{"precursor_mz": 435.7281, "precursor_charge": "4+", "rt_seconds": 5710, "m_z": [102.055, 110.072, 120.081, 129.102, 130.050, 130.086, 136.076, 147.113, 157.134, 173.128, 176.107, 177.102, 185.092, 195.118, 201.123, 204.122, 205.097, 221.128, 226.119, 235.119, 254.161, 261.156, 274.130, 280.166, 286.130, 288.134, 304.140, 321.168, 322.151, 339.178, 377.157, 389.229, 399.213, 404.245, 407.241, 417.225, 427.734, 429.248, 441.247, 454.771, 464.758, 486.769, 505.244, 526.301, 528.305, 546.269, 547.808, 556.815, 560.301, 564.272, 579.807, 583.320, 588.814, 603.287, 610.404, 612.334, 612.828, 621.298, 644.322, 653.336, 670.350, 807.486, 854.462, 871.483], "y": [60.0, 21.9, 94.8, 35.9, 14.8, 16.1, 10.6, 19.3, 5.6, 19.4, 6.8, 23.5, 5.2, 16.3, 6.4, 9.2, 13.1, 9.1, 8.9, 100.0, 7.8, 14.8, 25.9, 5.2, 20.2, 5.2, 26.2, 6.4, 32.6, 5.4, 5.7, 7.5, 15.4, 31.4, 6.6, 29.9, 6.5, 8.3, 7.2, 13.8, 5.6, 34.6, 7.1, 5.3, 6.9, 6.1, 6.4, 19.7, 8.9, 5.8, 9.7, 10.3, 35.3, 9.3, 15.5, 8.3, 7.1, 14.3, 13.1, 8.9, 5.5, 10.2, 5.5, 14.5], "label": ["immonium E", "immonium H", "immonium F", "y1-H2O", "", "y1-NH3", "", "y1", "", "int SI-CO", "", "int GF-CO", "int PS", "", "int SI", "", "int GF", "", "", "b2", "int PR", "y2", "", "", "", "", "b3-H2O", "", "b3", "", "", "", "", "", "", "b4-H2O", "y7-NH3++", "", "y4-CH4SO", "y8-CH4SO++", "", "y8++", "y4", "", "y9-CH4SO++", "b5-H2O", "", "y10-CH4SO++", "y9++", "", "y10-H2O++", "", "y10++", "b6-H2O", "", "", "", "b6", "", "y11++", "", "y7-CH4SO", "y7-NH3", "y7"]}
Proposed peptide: HPSIEGFTPRLPM(ox)NK (high, 99%)
Chemical formula: C77H122N22O22S
Precursor error: +0.5 ppm
Matched intensity: 71%
Bond coverage: 10 of 14
From protein: Carbamoyl-phosphate synthase [ammonia], mitochondrial (CPS1, P31327)
Protein positions: 817-831
Taxon: Homo sapiens
Measured neutral mass: 1738.883 Da
Order not shown by the fragments: H1-P2, P9-L11, P12-M13

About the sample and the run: The material is from Homo sapiens. Recorded for this sample: method: Q Exactive, LC-MS/MS. Fragmented using HCD.